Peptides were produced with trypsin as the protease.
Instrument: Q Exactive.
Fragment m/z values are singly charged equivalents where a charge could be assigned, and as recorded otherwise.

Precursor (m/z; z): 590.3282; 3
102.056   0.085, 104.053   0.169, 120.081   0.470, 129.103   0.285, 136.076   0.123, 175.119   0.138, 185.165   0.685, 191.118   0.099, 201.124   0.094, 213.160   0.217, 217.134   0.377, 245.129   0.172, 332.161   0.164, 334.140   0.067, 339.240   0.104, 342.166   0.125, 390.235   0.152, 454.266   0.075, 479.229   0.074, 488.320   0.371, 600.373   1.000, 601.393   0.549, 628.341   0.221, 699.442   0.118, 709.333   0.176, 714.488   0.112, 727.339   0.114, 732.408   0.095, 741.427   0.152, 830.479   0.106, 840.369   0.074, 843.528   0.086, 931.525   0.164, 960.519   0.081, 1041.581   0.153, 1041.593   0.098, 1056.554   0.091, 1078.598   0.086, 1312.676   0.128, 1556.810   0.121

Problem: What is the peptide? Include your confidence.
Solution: VLPFSFFTMVPIKDK, high

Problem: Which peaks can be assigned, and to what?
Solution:
imm M 104.053
imm F 120.081
y1-H2O 129.103
a2 185.165
b2 213.160
int PF-CO 217.134
int PF 245.129
int PFS 332.161
int PIK 339.240
y3 390.235
int PIKD 454.266
int PFSF 479.229
y5 600.373
y6 699.442
y7 830.479
y8 931.525
y9 1078.598
y13 1556.810